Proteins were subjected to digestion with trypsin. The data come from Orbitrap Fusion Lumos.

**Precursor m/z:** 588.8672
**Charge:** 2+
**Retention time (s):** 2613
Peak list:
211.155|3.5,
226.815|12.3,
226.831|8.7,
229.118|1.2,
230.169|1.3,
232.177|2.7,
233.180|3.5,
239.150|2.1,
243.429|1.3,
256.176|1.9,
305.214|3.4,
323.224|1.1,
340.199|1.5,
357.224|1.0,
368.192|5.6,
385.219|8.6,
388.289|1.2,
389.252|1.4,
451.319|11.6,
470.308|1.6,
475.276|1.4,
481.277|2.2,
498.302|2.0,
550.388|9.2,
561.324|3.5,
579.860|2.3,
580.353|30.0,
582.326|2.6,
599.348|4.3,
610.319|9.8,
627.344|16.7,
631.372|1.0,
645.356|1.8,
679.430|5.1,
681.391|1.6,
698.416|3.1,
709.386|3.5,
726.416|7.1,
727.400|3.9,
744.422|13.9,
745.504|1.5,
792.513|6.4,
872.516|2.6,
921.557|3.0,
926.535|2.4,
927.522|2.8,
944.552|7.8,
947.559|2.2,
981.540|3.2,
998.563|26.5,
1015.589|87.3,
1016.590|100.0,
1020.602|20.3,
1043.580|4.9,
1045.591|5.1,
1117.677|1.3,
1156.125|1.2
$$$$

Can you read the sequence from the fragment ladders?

Since the precursor at m/z 588.8672 has charge 2+, its neutral mass is 1175.720 Da.

Beginning at water plus a proton (19.018), read the y ions from the C-terminus:
y1 451.319: +432.301 = K(+304.21)
y2 550.388: +99.069 = V
y3 679.430: +129.042 = E
y4 792.513: +113.083 = L/I
y5 921.557: +129.044 = E
Difference between MH+ and the last y ion: 255.17 = a gap consistent with R + V

b ladder (N-terminus first), start = proton (1.007):
b2 256.176: +255.169 = a gap consistent with R + V
b3 385.219: +129.043 = E
b4 498.302: +113.083 = L/I
b5 627.344: +129.042 = E
b6 726.416: +99.072 = V
Remainder from the last b ion to MH+ minus water: 432.30 = K(+304.21)

Result: {255.169}ELEVK(+304.21), incomplete where a mass is shown. Mass does not tell L from I, so L stands for either.

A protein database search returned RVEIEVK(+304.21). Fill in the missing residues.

255.169 Da is RV, whose residues add up to 255.170.
Its calculated mass is 1175.720 Da, and the precursor gives 1175.720.

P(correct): 99%
Assigned peaks: 239.15: b2-17 | 256.18: b2 | 305.21: whole tag | 357.22: a3 | 368.19: b3-17 | 385.22: b3 | 451.32: y1 | 470.31: a4 | 481.28: b4-17 | 498.30: b4 | 550.39: y2 | 579.86: prec-18(2+) | 580.35: prec-17(2+) | 599.35: a5 | 610.32: b5-17 | 627.34: b5 | 679.43: y3 | 698.42: a6 | 709.39: b6-17 | 726.42: b6 | 792.51: y4 | 921.56: y5